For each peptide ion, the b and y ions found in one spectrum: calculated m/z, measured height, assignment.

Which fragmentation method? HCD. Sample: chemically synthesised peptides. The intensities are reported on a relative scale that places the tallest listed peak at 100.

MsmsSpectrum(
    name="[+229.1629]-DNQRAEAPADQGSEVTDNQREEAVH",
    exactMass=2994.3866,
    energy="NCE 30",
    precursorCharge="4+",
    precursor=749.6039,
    peaks=[(156.08, 100, "y1"), (255.15, 7, "y2"), (472.24, 7, "b6++"), (491.74, 13, "y8++"), (507.76, 7, "b7++"), (649.31, 47, "y11++"), (741.86, 7, "b12++"), (849.90, 20, "b14++"), (890.74, 13, "b22+++"), (914.42, 40, "b23+++"), (947.45, 73, "b24+++"), (1007.47, 7, "b17++")]
)

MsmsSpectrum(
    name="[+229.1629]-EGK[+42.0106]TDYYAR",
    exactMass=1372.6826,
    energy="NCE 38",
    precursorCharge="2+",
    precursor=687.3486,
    peaks=[(175.12, 50, "y1"), (246.16, 6, "y2"), (344.20, 2, "b4++"), (359.21, 22, "b1"), (401.71, 6, "b5++"), (409.22, 5, "y3"), (416.23, 5, "b2"), (483.24, 1, "b6++"), (572.28, 100, "y4"), (586.34, 18, "b3"), (788.36, 6, "y6"), (802.41, 90, "b5"), (958.46, 2, "y7"), (965.48, 26, "b6"), (1015.48, 19, "y8"), (1128.54, 10, "b7"), (1199.58, 10, "b8")]
)

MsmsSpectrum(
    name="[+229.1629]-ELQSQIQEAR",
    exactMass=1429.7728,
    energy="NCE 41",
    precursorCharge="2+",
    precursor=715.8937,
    peaks=[(175.12, 79, "y1"), (246.16, 93, "y2"), (359.21, 100, "b1"), (375.20, 10, "y3"), (472.30, 53, "b2"), (503.26, 13, "y4"), (600.36, 70, "b3"), (616.34, 12, "y5"), (687.39, 40, "b4"), (744.40, 9, "y6"), (815.45, 82, "b5"), (831.43, 27, "y7"), (928.53, 23, "b6"), (959.49, 19, "y8"), (1056.59, 11, "b7"), (1072.57, 40, "y9"), (1185.63, 6, "b8")]
)